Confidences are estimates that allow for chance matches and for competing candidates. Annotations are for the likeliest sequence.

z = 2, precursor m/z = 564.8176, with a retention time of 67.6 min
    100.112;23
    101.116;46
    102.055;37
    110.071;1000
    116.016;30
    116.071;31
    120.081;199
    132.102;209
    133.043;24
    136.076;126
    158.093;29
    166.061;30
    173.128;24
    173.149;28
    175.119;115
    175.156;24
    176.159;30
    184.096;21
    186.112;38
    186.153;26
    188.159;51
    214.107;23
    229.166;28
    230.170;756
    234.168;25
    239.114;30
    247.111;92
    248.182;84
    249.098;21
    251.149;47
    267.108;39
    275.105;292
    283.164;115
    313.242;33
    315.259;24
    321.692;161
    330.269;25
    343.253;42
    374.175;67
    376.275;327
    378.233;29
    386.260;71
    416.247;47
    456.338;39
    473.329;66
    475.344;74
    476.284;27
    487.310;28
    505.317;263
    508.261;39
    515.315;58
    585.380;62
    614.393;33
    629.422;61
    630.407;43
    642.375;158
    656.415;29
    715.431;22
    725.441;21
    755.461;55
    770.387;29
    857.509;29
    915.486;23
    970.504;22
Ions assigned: nothing assigned
Rank 1: unassigned

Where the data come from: This sample is of Bos taurus origin. The study asks how the plasma proteome of dairy cows changes during the transition from late pregnancy to early lactation, and whether it differs between over-conditioned (high body condition score) and normal cows. Plasma from 5 cows per group at days -49, +7 and +21 relative to calving was measured by TMT 10plex quantitative proteomics, with a pooled internal standard in each plex. Recorded for this sample: strain: Holstein; material: blood plasma. Proteolysis was carried out with trypsin. Spectrometer: Q Exactive Plus.